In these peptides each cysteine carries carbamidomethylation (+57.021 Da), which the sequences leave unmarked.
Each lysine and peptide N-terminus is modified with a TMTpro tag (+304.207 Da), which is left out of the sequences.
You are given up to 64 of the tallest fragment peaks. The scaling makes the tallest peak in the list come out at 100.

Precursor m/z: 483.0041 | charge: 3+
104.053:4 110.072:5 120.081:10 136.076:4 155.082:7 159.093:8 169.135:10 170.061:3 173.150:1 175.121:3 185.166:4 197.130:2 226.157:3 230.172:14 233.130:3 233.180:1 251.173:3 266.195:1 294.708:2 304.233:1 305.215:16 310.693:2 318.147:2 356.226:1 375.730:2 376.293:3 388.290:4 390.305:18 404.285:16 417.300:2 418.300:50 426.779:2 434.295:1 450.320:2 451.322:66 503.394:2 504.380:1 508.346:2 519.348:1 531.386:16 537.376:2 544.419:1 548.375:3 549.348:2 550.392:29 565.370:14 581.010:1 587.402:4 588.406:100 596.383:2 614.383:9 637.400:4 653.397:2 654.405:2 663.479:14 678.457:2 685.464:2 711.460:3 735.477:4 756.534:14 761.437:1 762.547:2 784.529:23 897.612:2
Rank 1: LLGPVLVK
How sure: 99%
Modified residues: only the fixed ones; Intensity explained: 69%; Protein match: Prefoldin subunit 6 (Pfdn6, Q03958); Protein positions: 59-66; Taxon: Mus musculus; Observed mass: 1445.990 Da; Residues whose order the peaks leave open: none
Peak labels: 451.322 is y1 | 550.392 is y2 | 663.479 is y3 | 762.547 is y4 | 418.300 is b1 | 531.386 is b2 | 588.406 is b3 | 685.464 is b4 | 784.529 is b5 | 897.612 is b6 | 434.295 is y1-NH3 | 390.305 is a1 | 503.394 is a2 | 756.534 is a5 | 155.082 is internal-GP | 169.135 is internal-PV-CO | 197.130 is internal-PV | 305.215 is cleaved tag

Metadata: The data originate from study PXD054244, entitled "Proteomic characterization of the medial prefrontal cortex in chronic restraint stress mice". Taxonomy: Mus musculus. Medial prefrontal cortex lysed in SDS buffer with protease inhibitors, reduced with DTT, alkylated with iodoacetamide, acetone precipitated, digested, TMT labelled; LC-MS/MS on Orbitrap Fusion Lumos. Sample conditions: material: medial prefrontal cortex. Digestion was done with trypsin. Which instrument? Orbitrap Fusion Lumos.